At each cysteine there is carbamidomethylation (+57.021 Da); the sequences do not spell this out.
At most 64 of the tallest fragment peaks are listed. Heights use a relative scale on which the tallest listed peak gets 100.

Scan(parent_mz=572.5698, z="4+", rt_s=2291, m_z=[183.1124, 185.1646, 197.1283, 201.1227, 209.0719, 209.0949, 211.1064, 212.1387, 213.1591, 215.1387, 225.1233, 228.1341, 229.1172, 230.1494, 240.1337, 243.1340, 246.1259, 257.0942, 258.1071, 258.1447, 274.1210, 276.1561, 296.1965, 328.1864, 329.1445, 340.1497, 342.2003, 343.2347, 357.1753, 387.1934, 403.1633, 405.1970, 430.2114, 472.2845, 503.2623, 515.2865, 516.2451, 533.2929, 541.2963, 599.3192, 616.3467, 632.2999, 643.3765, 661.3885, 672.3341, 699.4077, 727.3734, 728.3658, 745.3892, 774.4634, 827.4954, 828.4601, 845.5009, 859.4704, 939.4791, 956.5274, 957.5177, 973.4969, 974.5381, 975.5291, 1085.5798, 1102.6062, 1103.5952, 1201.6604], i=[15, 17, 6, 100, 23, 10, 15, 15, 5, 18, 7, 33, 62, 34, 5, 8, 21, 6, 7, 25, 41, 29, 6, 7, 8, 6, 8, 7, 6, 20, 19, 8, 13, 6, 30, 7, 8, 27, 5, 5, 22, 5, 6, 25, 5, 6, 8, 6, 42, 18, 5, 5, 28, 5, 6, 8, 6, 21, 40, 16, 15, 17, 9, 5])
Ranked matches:
* TKICLELDIVQEAIKKEEK (0.99)
Modifications: only the fixed ones; Precursor mass error: -0.2 ppm; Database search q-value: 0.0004; From protein: SLPTX10 (A0A646QD99); Residues: 83-101; Observed mass: 2286.250 Da; Order taken from the database: T1-K2, L7-D8, E18-K19
Identified fragments:
* 276.1561 = y2+
* 405.1970 = y3+
* 533.2929 = y4+
* 661.3885 = y5+
* 774.4634 = y6+
* 845.5009 = y7+
* 974.5381 = y8+
* 1102.6062 = y9+
* 1201.6604 = y10+
* 230.1494 = b2+
* 343.2347 = b3+
* 503.2623 = b4+
* 616.3467 = b5+
* 745.3892 = b6+
* 973.4969 = b8+
* 258.1447 = y2-H2O+
* 387.1934 = y3-H2O+
* 515.2865 = y4-H2O+
* 643.3765 = y5-H2O+
* 827.4954 = y7-H2O+
* 956.5274 = y8-H2O+
* 957.5177 = y8-NH3+
* 1085.5798 = y9-NH3+
* 212.1387 = b2-H2O+
* 243.1340 = b4-H2O++
* 599.3192 = b5-NH3+
* 727.3734 = b6-H2O+
* 728.3658 = b6-NH3+
* 185.1646 = int. IV-CO
* 201.1227 = int. LD-CO
* 213.1591 = int. IV
* 228.1341 = int. VQ
* 229.1172 = int. LD
* 246.1259 = int. IC-CO
* 258.1071 = int. QE
* 274.1210 = int. IC
* 328.1864 = int. DIV
* 329.1445 = int. QEA
* 342.2003 = int. LDI
* 357.1753 = int. VQE
* 403.1633 = int. CLE
* 516.2451 = int. ICLE

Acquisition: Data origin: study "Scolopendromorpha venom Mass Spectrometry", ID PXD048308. The sample: organism: Hemiscolopendra marginata; material: whole venom; extract: tryptic digest with spiked E. coli protein standards. The protease here was trypsin. Instrument = Q Exactive HF.